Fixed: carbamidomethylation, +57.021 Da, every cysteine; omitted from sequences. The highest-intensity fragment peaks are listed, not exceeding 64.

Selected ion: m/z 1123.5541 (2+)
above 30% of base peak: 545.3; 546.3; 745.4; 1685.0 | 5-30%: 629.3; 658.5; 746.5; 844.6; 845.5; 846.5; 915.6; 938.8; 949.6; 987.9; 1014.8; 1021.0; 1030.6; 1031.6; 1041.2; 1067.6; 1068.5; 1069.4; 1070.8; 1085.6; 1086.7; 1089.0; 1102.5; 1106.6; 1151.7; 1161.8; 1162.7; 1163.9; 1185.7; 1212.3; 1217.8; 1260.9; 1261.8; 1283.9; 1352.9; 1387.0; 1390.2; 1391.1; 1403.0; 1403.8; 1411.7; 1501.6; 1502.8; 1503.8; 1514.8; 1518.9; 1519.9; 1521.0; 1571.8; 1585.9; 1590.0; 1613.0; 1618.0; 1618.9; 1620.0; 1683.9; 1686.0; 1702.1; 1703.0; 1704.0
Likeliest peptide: MADPTIVEEVMN[+0.9840]AVSIPVMAK (confidence 98%)
PTMs: deamidation on N12 | Theoretical neutral mass: 2245.1044 Da | Precursor error: -4.8 ppm | Matched intensity: 52% | Protein match: Pyridoxal 5'-phosphate synthase subunit PdxS (pdxS, P37527) | Protein positions: 61-81 | Observed mass: 2245.094 Da | Order taken from the database: M1-I6, P17-K21
Annotation: 545.3 y5; 546.3 y5 isotope; 629.3 b6; 658.5 y6; 745.4 y7; 746.5 y7 isotope; 844.6 y8; 845.5 y8 isotope; 915.6 y9; 1030.6 y10; 1031.6 y10 isotope; 1067.6 b10-H2O; 1068.5 b10-H2O isotope; 1085.6 b10; 1161.8 y11; 1260.9 y12; 1501.6 b14; 1502.8 b14 isotope; 1518.9 y14; 1571.8 b15-NH3; 1618.0 y15; 1683.9 b16-H2O; 1685.0 b16-H2O isotope; 1702.1 b16

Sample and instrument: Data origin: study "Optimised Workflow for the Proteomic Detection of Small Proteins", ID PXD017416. Source organism: Bacillus subtilis subsp. subtilis str. 168. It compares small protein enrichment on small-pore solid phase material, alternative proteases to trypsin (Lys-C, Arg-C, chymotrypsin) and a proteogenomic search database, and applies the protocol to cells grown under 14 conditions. Conditions of this sample: strain: 168 trp+; material: cells (intracellular proteins); extract: Arg-C digest; method: LTQ Orbitrap Elite, CID. The proteins had been digested by trypsin. Fragmentation type: CID. Fragments were measured at unit resolution, so match them within 0.5 m/z.